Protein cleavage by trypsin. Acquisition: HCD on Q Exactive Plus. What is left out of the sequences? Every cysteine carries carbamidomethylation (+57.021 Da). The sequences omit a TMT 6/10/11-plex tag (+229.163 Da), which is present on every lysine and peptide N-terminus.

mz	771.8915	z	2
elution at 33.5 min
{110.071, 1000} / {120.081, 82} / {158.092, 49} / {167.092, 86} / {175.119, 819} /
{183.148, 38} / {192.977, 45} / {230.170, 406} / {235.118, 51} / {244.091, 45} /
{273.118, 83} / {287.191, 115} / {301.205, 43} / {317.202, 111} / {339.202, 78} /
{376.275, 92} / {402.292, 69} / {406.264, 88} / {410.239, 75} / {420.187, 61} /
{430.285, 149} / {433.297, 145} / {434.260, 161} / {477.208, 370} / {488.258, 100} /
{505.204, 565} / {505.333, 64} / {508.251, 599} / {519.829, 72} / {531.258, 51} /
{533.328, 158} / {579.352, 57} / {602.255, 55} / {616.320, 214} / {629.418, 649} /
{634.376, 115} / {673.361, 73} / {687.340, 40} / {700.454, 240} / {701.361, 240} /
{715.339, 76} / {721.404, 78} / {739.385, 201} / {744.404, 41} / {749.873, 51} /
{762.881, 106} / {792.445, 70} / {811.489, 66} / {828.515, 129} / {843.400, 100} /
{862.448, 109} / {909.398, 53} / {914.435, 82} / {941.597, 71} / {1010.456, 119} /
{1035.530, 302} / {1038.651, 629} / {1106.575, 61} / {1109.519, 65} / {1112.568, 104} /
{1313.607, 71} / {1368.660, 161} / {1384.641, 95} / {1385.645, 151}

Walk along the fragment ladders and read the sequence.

The precursor's neutral mass is 1541.768 Da, given m/z 771.8915 and charge 2+.

y series, read from the C-terminus, beginning at water plus a proton (19.018):
y1 175.119: +156.101 = R
y? 508.251: +333.132 = a gap that fits F + W, or M(+15.99) + W (order open)
y? 909.398: +401.147 = a stretch of undetermined residues
y? 1010.456: +101.058 = T
y? 1109.519: +99.063 = V
End of the y ladder to MH+: 433.26 = a gap that fits F + G, after taking off the terminal +229.16 (order open)

b series, read from the N-terminus, starting from a proton (1.007):
b1 287.191: +286.184 = G with the terminal +229.16
b2 434.260: +147.069 = F
b3 533.328: +99.068 = V
b4 634.376: +101.048 = T
b5 721.404: +87.028 = S
b6 792.445: +71.041 = A
b8 1035.530: +243.085 = a gap that fits D + Q, or E + N, or G + W (order open)
b9 1106.575: +71.045 = A
b11 1368.660: +262.085 = a gap that fits D + F, or M + M (order open)
The whole peptide (MH+ - H2O) lies 156.11 above the last b ion, matching R

Partial sequence: GFVTSA<243.085>A<262.085>R.

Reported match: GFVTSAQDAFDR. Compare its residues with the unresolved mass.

QD accounts for the 243.085 gap (calc. 243.086).
FD accounts for the 262.085 gap (calc. 262.095).
The whole peptide comes to 1541.768 Da, against 1541.768 measured.

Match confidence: 99%
Annotation:
120.081 immonium F
158.092 y1-NH3
175.119 y1
230.170 cleaved tag
273.118 y2-NH3
287.191 b1
406.264 a2
420.187 y3-NH3
434.260 b2
505.333 a3
508.251 y4
533.328 b3
634.376 b4
721.404 b5
762.881 precursor-H2O 2+
792.445 b6
909.398 y8
1010.456 y9
1035.530 b8
1106.575 b9
1109.519 y10
1368.660 b11